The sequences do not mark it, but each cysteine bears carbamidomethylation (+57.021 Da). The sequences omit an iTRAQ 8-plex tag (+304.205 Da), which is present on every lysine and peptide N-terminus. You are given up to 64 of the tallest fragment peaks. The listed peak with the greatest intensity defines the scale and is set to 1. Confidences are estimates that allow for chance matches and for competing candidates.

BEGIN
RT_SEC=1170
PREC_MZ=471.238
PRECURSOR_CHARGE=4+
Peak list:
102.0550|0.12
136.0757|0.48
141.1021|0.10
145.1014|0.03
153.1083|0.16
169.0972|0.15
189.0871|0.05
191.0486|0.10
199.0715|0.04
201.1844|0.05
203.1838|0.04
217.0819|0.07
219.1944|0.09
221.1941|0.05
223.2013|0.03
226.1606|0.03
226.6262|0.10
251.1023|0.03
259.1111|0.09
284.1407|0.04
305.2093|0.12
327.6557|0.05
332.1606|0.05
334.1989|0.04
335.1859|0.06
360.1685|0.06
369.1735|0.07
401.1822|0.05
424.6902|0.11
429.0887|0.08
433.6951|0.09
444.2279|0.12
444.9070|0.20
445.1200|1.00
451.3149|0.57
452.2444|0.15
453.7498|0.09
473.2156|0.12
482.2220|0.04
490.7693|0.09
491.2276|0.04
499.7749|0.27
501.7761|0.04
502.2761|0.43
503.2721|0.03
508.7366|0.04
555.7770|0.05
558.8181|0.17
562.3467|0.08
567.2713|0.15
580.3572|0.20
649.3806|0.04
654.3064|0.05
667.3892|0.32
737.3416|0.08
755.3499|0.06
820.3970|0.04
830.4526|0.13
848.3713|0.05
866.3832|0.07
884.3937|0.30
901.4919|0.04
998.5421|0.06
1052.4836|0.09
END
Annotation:
451.3149 y1 +K
226.1606 y1++
580.3572 y2 +E
667.3892 y3 +S
334.1989 y3++
830.4526 y4 +Y
901.4919 y5 +A
998.5421 y6 +P
499.7749 y6++
452.2444 b1 +M(ox)
567.2713 b2 +D
654.3064 b3 +S
755.3499 b4 +T
884.3937 b5 +E
1052.4836 b7 +PA
562.3467 y2-H2O
649.3806 y3-H2O
490.7693 y6-H2O++
555.7770 y7-NH3++
503.2721 b2-CH4SO
737.3416 b4-H2O
820.3970 b5-CH4SO
866.3832 b5-H2O
141.1021 int PA-CO
169.0972 int PA
189.0871 int ST
199.0715 int SE-H2O
217.0819 int SE
251.1023 int YS
332.1606 int PAY
102.0550 E immonium
136.0757 Y immonium
305.2093 intact tag
Candidate sequences: {"M(ox)DSTEPAYSEK": 0.99}
Calculated monoisotopic mass: 1880.9287 Da | Observed mass: 1880.923 Da | Stretches of unproven order: none

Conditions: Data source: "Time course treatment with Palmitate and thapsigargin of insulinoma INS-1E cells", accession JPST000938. The biological material was derived from Rattus rattus. Sample conditions: material: INS-1E insulinoma cells; strain: INS-1E. The peptides result from digestion with trypsin. Acquisition details: instrument LTQ Orbitrap Velos, fragmentation HCD.